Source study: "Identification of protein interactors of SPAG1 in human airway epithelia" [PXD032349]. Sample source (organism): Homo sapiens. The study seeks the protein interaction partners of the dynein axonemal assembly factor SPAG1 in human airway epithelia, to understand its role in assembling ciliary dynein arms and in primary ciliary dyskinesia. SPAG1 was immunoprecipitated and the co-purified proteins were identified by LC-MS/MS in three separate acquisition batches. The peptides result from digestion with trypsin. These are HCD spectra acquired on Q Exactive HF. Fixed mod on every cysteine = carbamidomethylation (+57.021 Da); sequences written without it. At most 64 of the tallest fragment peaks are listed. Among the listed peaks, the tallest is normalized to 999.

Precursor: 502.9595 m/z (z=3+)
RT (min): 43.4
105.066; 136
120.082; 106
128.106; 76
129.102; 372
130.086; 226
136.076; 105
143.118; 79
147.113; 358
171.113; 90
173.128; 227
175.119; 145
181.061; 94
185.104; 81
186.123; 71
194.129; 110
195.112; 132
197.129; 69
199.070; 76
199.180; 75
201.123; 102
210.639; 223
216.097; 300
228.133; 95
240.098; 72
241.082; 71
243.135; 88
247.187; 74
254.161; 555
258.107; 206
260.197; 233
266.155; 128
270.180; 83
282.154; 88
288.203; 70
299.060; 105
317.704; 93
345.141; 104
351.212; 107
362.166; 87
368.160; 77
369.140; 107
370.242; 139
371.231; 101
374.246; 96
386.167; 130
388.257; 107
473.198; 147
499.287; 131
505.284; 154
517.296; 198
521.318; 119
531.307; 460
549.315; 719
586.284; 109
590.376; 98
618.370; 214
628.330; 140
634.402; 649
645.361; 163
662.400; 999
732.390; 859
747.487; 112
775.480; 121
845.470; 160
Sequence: PRPPTLLSQEQIK (99%)
PTMs: none; Molecular formula: C67H115N19O20; Calculated monoisotopic mass: 1505.8566 Da; Error: +0.1 ppm; Explained intensity: 73%; Backbone bonds with an ion: 10 of 12; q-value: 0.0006; Protein match: Eukaryotic translation initiation factor 3 subunit B (EIF3B, P55884); Position in protein: 706-718; Organism: Homo sapiens; Measured neutral mass: 1505.857 Da
Ions assigned: 147.113 -> y1, 260.197 -> y2, 388.257 -> y3, 517.296 -> y4, 645.361 -> y5, 732.390 -> y6, 845.470 -> y7, 254.161 -> b2, 351.212 -> b3, 549.315 -> b5, 662.400 -> b6, 775.480 -> b7, 129.102 -> y1-18, 130.086 -> y1-17, 370.242 -> y3-18, 371.231 -> y3-17, 499.287 -> y4-18, 628.330 -> y5-17, 531.307 -> b5-18, 266.155 -> b5-18^2+, 521.318 -> a5, 634.402 -> a6, 747.487 -> a7, 173.128 -> int. LS-28, 195.112 -> int. PP, 201.123 -> int. LS, 216.097 -> int. SQ, 240.098 -> int. QE-18, 258.107 -> int. QE, 345.141 -> int. SQE, 386.167 -> int. QEQ, 473.198 -> int. SQEQ